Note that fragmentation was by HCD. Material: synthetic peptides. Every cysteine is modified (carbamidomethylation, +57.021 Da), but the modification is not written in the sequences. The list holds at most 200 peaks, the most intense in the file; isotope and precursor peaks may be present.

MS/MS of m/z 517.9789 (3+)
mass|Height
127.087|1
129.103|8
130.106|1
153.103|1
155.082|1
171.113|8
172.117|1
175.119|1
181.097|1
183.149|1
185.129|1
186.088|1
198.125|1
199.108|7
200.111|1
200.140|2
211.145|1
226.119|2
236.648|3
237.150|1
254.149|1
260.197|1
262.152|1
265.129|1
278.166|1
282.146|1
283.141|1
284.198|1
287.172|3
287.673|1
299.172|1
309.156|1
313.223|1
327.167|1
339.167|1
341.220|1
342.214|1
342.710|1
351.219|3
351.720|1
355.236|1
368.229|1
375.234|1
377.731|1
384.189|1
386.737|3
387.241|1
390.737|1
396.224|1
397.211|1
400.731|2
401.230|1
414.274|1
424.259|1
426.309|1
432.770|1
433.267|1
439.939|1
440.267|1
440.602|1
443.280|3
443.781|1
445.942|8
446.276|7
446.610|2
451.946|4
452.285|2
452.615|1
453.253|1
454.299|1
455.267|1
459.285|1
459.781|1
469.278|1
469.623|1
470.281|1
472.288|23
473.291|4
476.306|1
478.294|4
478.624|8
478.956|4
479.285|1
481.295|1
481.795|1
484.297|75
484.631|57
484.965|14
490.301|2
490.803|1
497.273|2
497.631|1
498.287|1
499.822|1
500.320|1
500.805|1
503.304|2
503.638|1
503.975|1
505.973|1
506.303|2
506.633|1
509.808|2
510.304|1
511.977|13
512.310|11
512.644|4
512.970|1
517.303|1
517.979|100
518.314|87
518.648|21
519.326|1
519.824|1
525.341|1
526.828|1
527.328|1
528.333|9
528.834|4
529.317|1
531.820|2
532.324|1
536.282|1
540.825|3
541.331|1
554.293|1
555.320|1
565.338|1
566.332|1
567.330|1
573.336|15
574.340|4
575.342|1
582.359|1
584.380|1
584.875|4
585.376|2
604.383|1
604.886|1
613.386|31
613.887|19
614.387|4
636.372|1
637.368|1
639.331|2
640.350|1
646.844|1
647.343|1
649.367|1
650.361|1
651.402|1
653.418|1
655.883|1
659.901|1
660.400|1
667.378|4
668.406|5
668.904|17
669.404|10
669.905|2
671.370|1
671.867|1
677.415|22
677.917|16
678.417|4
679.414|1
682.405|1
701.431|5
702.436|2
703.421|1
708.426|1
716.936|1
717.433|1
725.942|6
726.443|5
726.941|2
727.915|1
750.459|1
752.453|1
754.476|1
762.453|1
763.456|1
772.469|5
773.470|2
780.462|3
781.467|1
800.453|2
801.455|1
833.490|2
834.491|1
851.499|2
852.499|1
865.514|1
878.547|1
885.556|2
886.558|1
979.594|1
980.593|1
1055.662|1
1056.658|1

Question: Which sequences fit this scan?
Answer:
1. TPQGIGLLAKTPLSR - firm

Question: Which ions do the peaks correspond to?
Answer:
y1 +R	175.119
y2 +S	262.152
y3 +L	375.234
y4 +P	472.288
y4++	236.648
y5 +T	573.336
y5++	287.172
y6 +K	701.431
y6++	351.219
y7 +A	772.469
y7++	386.737
y8 +L	885.556
y8++	443.280
y9++ +L	499.822
y10 +G	1055.662
y10++	528.333
y11++ +I	584.875
y12++ +G	613.386
y13++ +Q	677.415
y13+++	451.946
y14++ +P	725.942
y14+++	484.297
b2 +TP	199.108
b3 +Q	327.167
b4 +G	384.189
b5 +I	497.273
b6 +G	554.293
b7 +L	667.378
b8 +L	780.462
b9 +A	851.499
b10 +K	979.594
b10++	490.301
b11++ +T	540.825
y5-H2O	555.320
y5-H2O++	278.166
y6-H2O++	342.214
y6-NH3++	342.710
y7-H2O++	377.731
y12-H2O++	604.383
y13-H2O++	668.406
y13-NH3++	668.904
y14-H2O++	716.936
b2-H2O	181.097
b3-H2O	309.156
b6-H2O	536.282
b7-H2O	649.367
b8-H2O	762.453
b9-H2O	833.490
b10-H2O++	481.295
b11-H2O++	531.820
a2	171.113
a3	299.172
a5	469.278
parent-H2O+++	511.977
parent+++	517.979
int. PL-CO	183.149
int. LA	185.129
int. QG	186.088
int. PQ-CO	198.125
int. AK	200.140
int. PL	211.145
int. PQ	226.119
int. PQG	283.141
int. IGL	284.198
int. LAK	313.223
int. GIGL	341.220
int. GLLA	355.236
int. PQGI	396.224
int. LAKT	414.274
int. LLAK	426.309
int. PQGIGL	566.332
a2 13C	172.117
b2 13C	200.111
y4++ 13C	237.150
y5++ 13C	287.673
y6++ 13C	351.720
y7++ 13C	387.241
y8++ 13C	443.781
y13+++ 13C	452.285
y13+++ 13C2	452.615
a5 13C	470.281
y4 13C	473.291
b10-H2O++ 13C	481.795
y14+++ 13C	484.631
y14+++ 13C2	484.965
b10++ 13C	490.803
y9++ 13C	500.320
parent-H2O+++ 13C	512.310
parent-H2O+++ 13C2	512.644
parent+++ 13C	518.314
parent+++ 13C2	518.648
y10++ 13C	528.834
b11-H2O++ 13C	532.324
b11++ 13C	541.331
int. PQGIGL 13C	567.330
y5 13C	574.340
y5 13C2	575.342
y11++ 13C	585.376
y12-H2O++ 13C	604.886
y12++ 13C	613.887
y12++ 13C2	614.387
y13-NH3++ 13C	669.404
y13-NH3++ 13C2	669.905
y13++ 13C	677.917
y13++ 13C2	678.417
y6 13C	702.436
y14-H2O++ 13C	717.433
y14++ 13C	726.443
y14++ 13C2	726.941
b8-H2O 13C	763.456
y7 13C	773.470
b8 13C	781.467
b9-H2O 13C	834.491
b9 13C	852.499
y8 13C	886.558
b10 13C	980.593
y10 13C	1056.658